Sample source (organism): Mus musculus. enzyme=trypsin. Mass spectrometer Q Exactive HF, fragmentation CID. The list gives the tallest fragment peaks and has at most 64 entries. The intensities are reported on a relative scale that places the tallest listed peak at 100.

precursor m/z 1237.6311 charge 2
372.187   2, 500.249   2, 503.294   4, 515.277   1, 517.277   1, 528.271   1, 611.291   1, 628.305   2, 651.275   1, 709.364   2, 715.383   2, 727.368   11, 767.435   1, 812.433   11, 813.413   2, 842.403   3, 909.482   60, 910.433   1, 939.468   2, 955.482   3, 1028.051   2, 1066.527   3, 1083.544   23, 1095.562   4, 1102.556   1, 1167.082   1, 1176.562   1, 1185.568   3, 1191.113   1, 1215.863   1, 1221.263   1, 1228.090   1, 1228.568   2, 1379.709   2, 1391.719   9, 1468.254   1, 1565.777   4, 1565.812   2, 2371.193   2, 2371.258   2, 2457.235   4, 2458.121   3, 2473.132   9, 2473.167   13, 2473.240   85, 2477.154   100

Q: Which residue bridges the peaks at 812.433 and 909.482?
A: The spacing of 97.049 matches proline (P), whose residue mass is 97.053.

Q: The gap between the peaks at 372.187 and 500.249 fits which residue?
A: The gap amounts to 128.062; the matching residue is glutamine (Q) at residue mass 128.059.

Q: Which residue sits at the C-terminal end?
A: Residue: arginine (R).

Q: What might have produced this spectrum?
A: AAQTQQVDLQPQAWPPPDTQVR (confidence 99%)

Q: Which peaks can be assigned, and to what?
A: y(4) (503.29); y(6) (715.38); y(7) (812.43); y(8) (909.48); y(9) (1095.56); y(12) (1391.72); y(19)++ (1102.56); b(4) (372.19); b(5) (500.25); b(6) (628.31); b(7) (727.37); b(8) (842.40); b(9) (955.48); b(10) (1083.54); b(13) (1379.71); b(14) (1565.78); b(7)-H2O (709.36); b(10)-NH3 (1066.53)

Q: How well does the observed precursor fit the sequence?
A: Error in ppm: +5.1 (calculated m/z 1237.6248).

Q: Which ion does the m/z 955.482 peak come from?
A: m/z 955.482 is due to b(9), that is, the first 9 residues (AAQTQQVDL), charge 1+.

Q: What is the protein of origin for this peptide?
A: KN motif and ankyrin repeat domain-containing protein 2 (Kank2, Q8BX02), residues 307 to 328.

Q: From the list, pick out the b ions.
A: b4, b5, b6, b7, b8, b9, b10, b13 and b14.